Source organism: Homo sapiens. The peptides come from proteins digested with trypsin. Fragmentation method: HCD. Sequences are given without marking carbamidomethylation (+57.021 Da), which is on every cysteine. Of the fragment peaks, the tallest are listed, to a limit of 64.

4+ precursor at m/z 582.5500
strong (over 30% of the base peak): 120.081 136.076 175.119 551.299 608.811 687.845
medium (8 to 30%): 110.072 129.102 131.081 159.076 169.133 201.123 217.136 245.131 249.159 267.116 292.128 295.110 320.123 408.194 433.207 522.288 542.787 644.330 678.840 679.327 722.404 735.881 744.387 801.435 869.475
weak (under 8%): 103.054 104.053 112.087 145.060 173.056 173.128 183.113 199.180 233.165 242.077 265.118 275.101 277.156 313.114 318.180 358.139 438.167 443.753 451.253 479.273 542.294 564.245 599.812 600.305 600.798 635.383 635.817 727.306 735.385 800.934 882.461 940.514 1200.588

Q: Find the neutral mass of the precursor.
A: Result 2326.171 Da; calc: (m/z − 1.00728) × 4.

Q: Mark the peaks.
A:
175.119	y1 +R
443.753	y7^2
479.273	y8^2 +A
551.299	y10^2 +GS
608.811	y11^2 +D
644.330	y12^2 +A
687.845	y13^2 +S
744.387	y14^2 +L
800.934	y15^2 +L
882.461	y16^2 +Y
173.056	b2 +DG
320.123	b3 +F
433.207	b4 +L
564.245	b5 +M
727.306	b6 +Y
451.253	y3-NH3
522.288	y4-NH3
722.404	y6-NH3
869.475	y7-NH3
940.514	y8-NH3
542.294	y10-H2O^2
542.787	y10-NH3^2
599.812	y11-H2O^2
635.817	y12-NH3^2
678.840	y13-H2O^2
679.327	y13-NH3^2
735.385	y14-H2O^2
735.881	y14-NH3^2
145.060	a2
292.128	a3
131.081	internal SA-CO
159.076	internal SA
173.128	internal LS-CO
183.113	internal LS-H2O
201.123	internal LS
217.136	internal LM-CO
245.131	internal LM
249.159	internal YL-CO
267.116	internal MY-CO
277.156	internal YL
295.110	internal MY
318.180	internal GFL
408.194	internal LMY
104.053	Imm-M
110.072	Imm-H
112.087	Imm-R-NH3
120.081	Imm-F
136.076	Imm-Y
801.435	y15^2 13C

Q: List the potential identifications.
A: DGFLMYLLSADGSAFSLAHRR (90%)

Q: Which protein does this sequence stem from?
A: 1-phosphatidylinositol 4,5-bisphosphate phosphodiesterase delta-1 (PLCD1, P51178), residues 273 to 293.